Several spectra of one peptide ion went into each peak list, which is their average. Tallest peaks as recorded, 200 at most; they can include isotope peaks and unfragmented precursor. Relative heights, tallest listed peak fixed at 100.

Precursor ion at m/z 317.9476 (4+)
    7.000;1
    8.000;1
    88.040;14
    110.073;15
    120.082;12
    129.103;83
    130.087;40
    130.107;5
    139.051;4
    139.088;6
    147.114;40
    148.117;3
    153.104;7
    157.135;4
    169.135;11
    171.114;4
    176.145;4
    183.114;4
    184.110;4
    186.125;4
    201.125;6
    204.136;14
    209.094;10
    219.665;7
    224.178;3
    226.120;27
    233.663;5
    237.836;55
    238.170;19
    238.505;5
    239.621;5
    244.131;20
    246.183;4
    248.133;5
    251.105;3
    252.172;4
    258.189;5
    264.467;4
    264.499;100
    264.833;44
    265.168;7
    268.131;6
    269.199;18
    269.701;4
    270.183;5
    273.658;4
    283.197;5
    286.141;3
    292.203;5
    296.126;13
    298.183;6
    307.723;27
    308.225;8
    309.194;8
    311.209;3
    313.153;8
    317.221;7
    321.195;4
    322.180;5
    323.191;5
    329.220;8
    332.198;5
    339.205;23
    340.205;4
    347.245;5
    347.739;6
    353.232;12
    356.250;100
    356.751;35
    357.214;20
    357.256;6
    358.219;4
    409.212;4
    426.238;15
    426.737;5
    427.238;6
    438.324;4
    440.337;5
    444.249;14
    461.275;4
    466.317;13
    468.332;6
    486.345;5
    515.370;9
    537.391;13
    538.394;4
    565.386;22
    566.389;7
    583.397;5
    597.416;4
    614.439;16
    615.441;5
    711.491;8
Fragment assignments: 147.114 [y1 +K]; 246.183 [y2 +V]; 515.370 [y4 +RL]; 258.189 [y4^2+]; 614.439 [y5 +V]; 307.723 [y5^2+]; 711.491 [y6 +P]; 356.250 [y6^2+]; 237.836 [y6^3+]; 244.131 [b2 +DK]; 357.214 [b3 +L]; 444.249 [b4 +S]; 129.103 [y1-H2O]; 130.087 [y1-NH3]; 597.416 [y5-NH3]; 347.739 [y6-NH3^2+]; 226.120 [b2-H2O]; 339.205 [b3-H2O]; 426.238 [b4-H2O]; 88.040 [a1]; 329.220 [a3]; 183.114 [int LS-H2O]; 201.125 [int LS]; 353.232 [int PVR]; 466.317 [int PVRL]; 468.332 [int VRLV]; 565.386 [int PVRLV]; 130.107 [y1-H2O M+1]; 148.117 [y1 M+1]; 238.170 [y6^3+ M+1]; 238.505 [y6^3+ M+2]; 308.225 [y5^2+ M+1]; 340.205 [b3-H2O M+1]; 356.751 [y6^2+ M+1]; 357.256 [y6^2+ M+2]; 358.219 [b3 M+1]; 427.238 [b4-H2O M+1]; 566.389 [int PVRLV M+1]; 615.441 [y5 M+1]
Call: DKLSNPVRLVK
ID confidence: 0.99
Elemental formula: C56H101N17O16
Cleavages seen: 8 of 10

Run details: The sample derives from Escherichia coli. The peptide ions were fragmented by HCD.